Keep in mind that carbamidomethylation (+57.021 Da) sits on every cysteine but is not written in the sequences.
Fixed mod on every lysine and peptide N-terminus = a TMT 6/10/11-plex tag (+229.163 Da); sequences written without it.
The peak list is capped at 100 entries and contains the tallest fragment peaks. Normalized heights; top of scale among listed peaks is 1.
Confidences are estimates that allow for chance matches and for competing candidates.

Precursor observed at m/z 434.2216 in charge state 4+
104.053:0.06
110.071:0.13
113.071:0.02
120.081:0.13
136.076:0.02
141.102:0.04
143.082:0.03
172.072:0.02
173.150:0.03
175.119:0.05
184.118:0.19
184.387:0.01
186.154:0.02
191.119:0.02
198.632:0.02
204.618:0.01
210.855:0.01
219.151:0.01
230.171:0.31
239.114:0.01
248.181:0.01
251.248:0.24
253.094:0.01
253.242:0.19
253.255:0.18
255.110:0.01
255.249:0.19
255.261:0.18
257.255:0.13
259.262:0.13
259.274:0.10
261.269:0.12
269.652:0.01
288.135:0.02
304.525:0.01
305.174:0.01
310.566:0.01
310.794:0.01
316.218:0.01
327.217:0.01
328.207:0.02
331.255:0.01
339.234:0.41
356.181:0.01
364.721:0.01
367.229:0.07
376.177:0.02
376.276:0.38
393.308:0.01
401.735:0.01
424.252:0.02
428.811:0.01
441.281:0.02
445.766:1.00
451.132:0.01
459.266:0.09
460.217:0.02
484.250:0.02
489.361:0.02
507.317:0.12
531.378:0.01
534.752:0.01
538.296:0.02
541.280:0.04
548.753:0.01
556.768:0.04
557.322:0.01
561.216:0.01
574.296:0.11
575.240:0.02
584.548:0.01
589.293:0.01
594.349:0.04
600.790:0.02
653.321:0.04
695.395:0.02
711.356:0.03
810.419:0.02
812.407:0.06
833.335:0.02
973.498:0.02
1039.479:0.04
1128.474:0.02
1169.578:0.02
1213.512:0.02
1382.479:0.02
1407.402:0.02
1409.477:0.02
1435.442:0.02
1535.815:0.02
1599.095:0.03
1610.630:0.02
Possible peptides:
#1 HGNDDRDTSMK: very strong, 99%
Theoretical neutral mass: 1732.8568 Da | Matched intensity: 33% | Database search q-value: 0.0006 | Taxon: Mytilus galloprovincialis | Order not fixed by the main ion series: D5-R6
Fragment matches:
339.234 a1
376.276 y1
230.171 whole tag
184.118 b1^2
110.071 H immonium
507.317 y2
367.229 b1
104.053 M immonium
594.349 y3
541.280 y7^2
1039.479 b7
653.321 b4
695.395 y4
460.217 int. RDTS
424.252 b2
810.419 y5
538.296 b3
269.652 b3^2

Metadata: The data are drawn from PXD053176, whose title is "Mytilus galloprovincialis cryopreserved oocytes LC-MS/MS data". The sample comes from Mytilus galloprovincialis. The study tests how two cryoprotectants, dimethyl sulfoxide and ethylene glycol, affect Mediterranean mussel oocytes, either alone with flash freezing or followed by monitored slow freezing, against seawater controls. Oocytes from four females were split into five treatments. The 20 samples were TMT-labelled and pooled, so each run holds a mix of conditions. Recorded for this sample: material: oocytes; multiplexed conditions: seawater control, DMSO 1.5 M, ethylene glycol 1.5 M, each cryoprotectant with flash freezing or monitored slow freezing; fraction: 2. The proteins were cleaved with trypsin. Recorded on LTQ Orbitrap Elite.